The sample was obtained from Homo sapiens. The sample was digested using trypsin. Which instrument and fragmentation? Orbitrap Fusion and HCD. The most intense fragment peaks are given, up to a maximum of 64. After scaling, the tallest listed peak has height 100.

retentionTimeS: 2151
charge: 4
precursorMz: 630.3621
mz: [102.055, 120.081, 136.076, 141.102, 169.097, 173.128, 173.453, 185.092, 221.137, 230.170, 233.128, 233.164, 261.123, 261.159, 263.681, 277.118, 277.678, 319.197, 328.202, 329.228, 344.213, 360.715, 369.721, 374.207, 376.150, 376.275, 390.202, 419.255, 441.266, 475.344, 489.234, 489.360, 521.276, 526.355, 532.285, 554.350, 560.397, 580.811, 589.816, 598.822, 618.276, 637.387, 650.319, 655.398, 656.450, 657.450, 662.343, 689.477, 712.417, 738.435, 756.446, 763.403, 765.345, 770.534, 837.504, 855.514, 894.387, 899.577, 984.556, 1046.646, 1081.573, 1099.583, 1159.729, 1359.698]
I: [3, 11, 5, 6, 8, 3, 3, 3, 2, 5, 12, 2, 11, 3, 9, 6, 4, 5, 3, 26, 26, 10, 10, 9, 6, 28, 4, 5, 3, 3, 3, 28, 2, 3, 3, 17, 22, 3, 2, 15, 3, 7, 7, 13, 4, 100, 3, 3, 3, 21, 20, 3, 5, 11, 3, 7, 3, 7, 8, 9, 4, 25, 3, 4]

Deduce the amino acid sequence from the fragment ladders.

The 4+ precursor ion, m/z 630.3621, has neutral mass 2517.419 Da.

y series, reading in from the C-terminus, initial value water plus a proton (19.018):
y1 376.275: +357.257 = K(+229.16)
y2 489.360: +113.085 = L/I
y3 560.397: +71.037 = A
y4 657.450: +97.053 = P
y5 770.534: +113.084 = L/I
y6 899.577: +129.043 = E
y7 1046.646: +147.069 = F
y8 1159.729: +113.083 = L/I
From the last y ion to the intact peptide (MH+): 1358.70 = a gap that this step does not resolve

b ladder (N-terminus first), start = proton (1.007):
b1 344.213: +343.206 = N with the terminal +229.16
b2 441.266: +97.053 = P
b3 554.350: +113.084 = L/I
b4 655.398: +101.048 = T
b5 756.446: +101.048 = T
b6 855.514: +99.068 = V
b7 984.556: +129.042 = E
b8 1099.583: +115.027 = D
b10 1359.698: +260.115 = possibly L/I + M(+15.99), or P + Y (order not shown)

The steps fix (tmt)-NPLTTVED[260.115]LFELPALK(tmt), where a mass stands for residues that they leave open. Read L as L or I.

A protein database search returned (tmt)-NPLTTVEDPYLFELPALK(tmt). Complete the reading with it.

PY accounts for the 260.115 gap (calc. 260.116).
The peptide's calculated mass is 2517.414 Da.

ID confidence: 99%
Ions assigned: 102.055 [immonium E], 120.081 [immonium F], 136.076 [immonium Y], 141.102 [internal PA-CO], 169.097 [internal PA], 230.170 [whole tag], 233.128 [internal PY-CO], 233.164 [internal LF-CO], 261.123 [internal PY], 261.159 [internal LF], 277.118 [internal FE], 329.228 [y4^2], 344.213 [b1], 374.207 [internal PYL], 376.150 [internal DPY], 376.275 [y1], 390.202 [internal LFE], 441.266 [b2], 489.234 [internal DPYL], 489.360 [y2], 521.276 [internal PYLF], 526.355 [a3], 554.350 [b3], 560.397 [y3], 637.387 [b4-H2O], 650.319 [internal PYLFE], 655.398 [b4], 657.450 [y4], 738.435 [b5-H2O], 756.446 [b5], 763.403 [internal PYLFEL], 770.534 [y5], 837.504 [b6-H2O], 855.514 [b6], 899.577 [y6], 984.556 [b7], 1046.646 [y7], 1081.573 [b8-H2O], 1099.583 [b8], 1159.729 [y8], 1359.698 [b10]